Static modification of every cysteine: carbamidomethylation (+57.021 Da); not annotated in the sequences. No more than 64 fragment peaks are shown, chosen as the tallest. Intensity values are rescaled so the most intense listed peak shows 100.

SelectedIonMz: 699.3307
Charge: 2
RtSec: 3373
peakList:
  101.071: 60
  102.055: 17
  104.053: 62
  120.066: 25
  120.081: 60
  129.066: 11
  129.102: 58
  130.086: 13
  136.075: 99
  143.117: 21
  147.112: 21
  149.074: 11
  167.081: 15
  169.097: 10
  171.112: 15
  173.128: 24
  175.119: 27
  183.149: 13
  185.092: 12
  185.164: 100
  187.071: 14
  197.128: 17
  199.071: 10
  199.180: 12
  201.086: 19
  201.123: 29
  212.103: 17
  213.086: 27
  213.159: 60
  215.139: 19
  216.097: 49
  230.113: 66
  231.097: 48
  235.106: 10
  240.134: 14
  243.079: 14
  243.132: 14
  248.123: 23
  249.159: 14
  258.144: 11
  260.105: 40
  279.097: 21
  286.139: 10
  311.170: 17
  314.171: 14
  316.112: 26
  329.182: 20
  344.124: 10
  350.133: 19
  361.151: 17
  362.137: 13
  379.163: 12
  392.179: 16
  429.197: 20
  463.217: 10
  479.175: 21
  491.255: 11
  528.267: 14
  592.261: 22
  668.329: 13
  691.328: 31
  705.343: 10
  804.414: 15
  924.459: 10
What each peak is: y1 (120.066); y2 (248.123); y3 (379.163); b2 (213.159); b4 (491.255); b6 (691.328); b7 (804.414); y1-H2O (102.055); y2-H2O (230.113); y2-NH3 (231.097); y3-H2O (361.151); y3-NH3 (362.137); a2 (185.164); int(LSQ-H2O) (311.170); int(AEL) (314.171); int(DAE) (316.112); int(LSQ) (329.182); int(YDA) (350.133); int(LYD) (392.179); int(DAEL) (429.197); int(LYDA) (463.217); int(YDAE) (479.175); imm(Q) (101.071); imm(M) (104.053); imm(Y) (136.075)
Putative IDs: {"VLYDAELSQMQT": 0.99}
Explained intensity: 52%
Observed mass: 1396.647 Da
Cleavage: one end was not made by the enzyme
Order taken from the database: V1-L2, Y3-D4, A5-E6, S8-Q9

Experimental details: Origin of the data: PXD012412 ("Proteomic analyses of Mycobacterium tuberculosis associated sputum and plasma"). Species in the dataset: Mycobacterium tuberculosis and Homo sapiens. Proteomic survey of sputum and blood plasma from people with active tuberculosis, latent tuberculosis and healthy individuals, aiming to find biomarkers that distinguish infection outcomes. enzyme=trypsin. Instrument: Q Exactive; fragmentation: HCD.